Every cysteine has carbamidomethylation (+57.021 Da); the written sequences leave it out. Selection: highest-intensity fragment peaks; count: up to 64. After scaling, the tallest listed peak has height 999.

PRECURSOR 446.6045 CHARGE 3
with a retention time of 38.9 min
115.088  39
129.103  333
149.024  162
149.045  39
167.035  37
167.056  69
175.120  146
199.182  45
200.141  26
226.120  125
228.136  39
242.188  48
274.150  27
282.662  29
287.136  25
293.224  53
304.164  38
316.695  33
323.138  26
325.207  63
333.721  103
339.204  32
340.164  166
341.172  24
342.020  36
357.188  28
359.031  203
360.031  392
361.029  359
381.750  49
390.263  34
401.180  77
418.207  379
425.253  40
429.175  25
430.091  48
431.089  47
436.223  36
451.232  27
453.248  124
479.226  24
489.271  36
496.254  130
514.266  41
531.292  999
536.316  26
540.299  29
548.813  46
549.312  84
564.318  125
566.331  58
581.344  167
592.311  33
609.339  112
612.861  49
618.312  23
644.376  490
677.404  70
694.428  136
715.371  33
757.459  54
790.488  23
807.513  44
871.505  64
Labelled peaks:
- y1, 175.120
- int. NL-CO, 200.141
- int. PQ, 226.120
- int. NL, 228.136
- b2, 242.188
- b5-NH3++, 282.662
- y2-NH3, 287.136
- y2, 304.164
- b6-NH3++, 339.204
- int. PQN, 340.164
- y3-NH3, 401.180
- y3, 418.207
- int. PQNL, 453.248
- y4-NH3, 514.266
- y4, 531.292
- y9-NH3++, 540.299
- y9++, 548.813
- b5-NH3, 564.318
- int. PQNLL, 566.331
- b5, 581.344
- y10++, 612.861
- y5, 644.376
- b6-NH3, 677.404
- b6, 694.428
- y6, 757.459
- b7-NH3, 790.488
- b7, 807.513
- y7, 871.505
Top candidate: LKPQNLLINER
Est. probability: 0.99
Next best: none
PTMs: none
Calculated monoisotopic mass: 1336.7827 Da
Precursor mass error: +6.7 ppm
Share of listed intensity explained: 56%
Bond coverage: 9 of 10
Precursor neutral mass: 1336.792 Da

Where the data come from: organism=Homo sapiens. Ion dissociation was performed by HCD.